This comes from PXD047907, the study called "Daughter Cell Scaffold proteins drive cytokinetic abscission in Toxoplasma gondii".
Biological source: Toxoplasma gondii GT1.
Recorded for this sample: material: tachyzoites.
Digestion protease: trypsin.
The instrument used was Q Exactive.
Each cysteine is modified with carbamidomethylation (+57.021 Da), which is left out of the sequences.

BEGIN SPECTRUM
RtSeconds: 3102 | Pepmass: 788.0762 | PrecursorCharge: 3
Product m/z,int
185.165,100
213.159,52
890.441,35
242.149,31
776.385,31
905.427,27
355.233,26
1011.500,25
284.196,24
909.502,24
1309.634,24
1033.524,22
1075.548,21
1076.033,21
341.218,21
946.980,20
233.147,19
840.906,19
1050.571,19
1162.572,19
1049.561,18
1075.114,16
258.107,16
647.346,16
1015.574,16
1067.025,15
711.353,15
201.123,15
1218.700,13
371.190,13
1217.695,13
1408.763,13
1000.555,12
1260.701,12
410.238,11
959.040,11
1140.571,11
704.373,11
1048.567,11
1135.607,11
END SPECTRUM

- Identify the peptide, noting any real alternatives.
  {"VLQEIVEELFEKEESQTGVR": "confident"}

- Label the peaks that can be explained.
  185.17,a2
213.16,b2
890.44,y15^2
242.15,int. LQ
776.39,y7
905.43,y8
1011.50,y17^2
1309.63,y11
1033.52,y9
341.22,b3
946.98,y16^2
840.91,y14^2
1162.57,y10
258.11,int. QE
647.35,y6
1067.03,y18-NH3^2
371.19,int. LQE

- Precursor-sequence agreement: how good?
  Referenced to the computed m/z of 788.0761, the error is +0.2 ppm.

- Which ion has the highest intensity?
  The annotation at m/z 185.165 is a2, which stands for the first 2 residues (VL), charge 1+, minus CO.

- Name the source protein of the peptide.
  Phosphoacetylglucosamine mutase (TGGT1_264650, S7UH29), residues 210 to 229.